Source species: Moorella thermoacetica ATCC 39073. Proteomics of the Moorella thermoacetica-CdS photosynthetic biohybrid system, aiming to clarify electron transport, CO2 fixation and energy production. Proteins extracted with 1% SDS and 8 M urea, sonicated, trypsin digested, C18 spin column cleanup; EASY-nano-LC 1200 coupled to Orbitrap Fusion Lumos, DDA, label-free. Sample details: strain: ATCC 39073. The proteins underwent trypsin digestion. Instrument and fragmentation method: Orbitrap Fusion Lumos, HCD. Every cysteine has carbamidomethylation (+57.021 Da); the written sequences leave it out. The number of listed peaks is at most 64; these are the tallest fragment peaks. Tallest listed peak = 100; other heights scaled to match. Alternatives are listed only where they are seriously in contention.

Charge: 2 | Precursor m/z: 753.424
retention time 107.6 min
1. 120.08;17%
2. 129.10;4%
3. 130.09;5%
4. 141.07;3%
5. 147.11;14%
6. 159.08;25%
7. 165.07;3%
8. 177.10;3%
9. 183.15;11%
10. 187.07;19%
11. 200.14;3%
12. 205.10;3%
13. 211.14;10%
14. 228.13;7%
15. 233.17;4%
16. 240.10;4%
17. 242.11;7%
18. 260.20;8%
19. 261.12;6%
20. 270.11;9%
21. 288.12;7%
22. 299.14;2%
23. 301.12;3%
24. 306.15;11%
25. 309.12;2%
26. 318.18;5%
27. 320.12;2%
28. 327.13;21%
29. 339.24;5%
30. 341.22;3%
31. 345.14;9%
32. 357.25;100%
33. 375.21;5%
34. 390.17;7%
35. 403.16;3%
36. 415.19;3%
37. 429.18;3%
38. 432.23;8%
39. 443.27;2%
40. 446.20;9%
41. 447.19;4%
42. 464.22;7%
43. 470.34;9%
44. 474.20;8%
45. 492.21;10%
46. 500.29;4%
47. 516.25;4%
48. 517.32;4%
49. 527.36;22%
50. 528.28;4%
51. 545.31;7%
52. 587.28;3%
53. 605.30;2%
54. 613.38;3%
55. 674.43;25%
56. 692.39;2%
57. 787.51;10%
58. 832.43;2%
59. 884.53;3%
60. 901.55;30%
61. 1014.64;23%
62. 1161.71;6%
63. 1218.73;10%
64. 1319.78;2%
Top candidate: DATGFINLFGLPLK [confident]
PTMs: none; Molecular formula: C72H112N16O19; Intensity explained: 83%; Bonds covered: 12 of 13; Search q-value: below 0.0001; Observed mass: 1504.833 Da; Residues whose order the peaks leave open: D1-A2
Peak annotations: 357.25 (y3), 901.55 (y8), 159.08 (a2), 674.43 (y6), 1014.64 (y9), 527.36 (y5), 327.13 (b4-H2O), 187.07 (b2), 120.08 (imm(F)), 147.11 (y1), 306.15 (int(TGF)), 183.15 (int(LP-CO)), 492.21 (b5), 1218.73 (y11), 211.14 (int(LP)), 787.51 (y7), 470.34 (y4), 270.11 (b3-H2O), 345.14 (b4), 474.20 (b5-H2O), 260.20 (y2), 432.23 (int(GFIN)), 464.22 (a5), 288.12 (b3), 228.13 (int(IN)), 1161.71 (y10), 339.24 (y3-H2O), 130.09 (y1-NH3), 318.18 (int(GFI)), 129.10 (y1-H2O), 177.10 (int(GF-CO)), 587.28 (b6-H2O), 200.14 (int(IN-CO)), 205.10 (int(GF)), 341.22 (int(INL)), 884.53 (y8-NH3), 832.43 (b8), 605.30 (b6), 1319.78 (y12)